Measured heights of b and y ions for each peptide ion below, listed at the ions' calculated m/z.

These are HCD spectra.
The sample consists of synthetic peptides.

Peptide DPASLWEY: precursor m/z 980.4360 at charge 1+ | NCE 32
213.087  25.9 b2
284.124  62.9 b3
371.156  100.0 b4
484.240  59.3 b5
497.203  7.4 y3
670.320  50.0 b6
799.362  24.1 b7

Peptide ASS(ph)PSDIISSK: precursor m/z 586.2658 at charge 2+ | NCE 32
147.113  23.0 y1
159.076  14.0 b2
234.145  20.0 y2
321.177  69.0 y3
326.075  18.0 b3
423.732  49.0 y8 2+
434.261  41.0 y4
547.345  27.0 y5
625.187  3.0 b6
662.372  33.0 y6
749.404  33.0 y7
846.457  100.0 y8
1013.455  6.0 y9

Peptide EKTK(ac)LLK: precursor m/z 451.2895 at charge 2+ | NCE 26
147.113  70.0 y1
258.145  20.0 b2
260.197  29.0 y2
322.721  2.0 y5 2+
359.193  3.0 b3
373.281  20.0 y3
386.768  25.0 y6 2+
529.298  4.0 b4
543.386  21.0 y4
642.382  7.0 b5
644.434  100.0 y5
755.466  12.0 b6

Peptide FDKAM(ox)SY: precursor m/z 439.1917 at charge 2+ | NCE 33
182.081  100.0 y1
263.103  16.0 b2
269.113  43.0 y2
305.139  2.0 b5 2+
348.655  2.0 b6 2+
391.198  10.0 b3
416.149  13.0 y3
462.235  24.0 b4
487.186  8.0 y4
609.270  16.0 b5
615.281  34.0 y5
696.302  11.0 b6
730.308  59.0 y6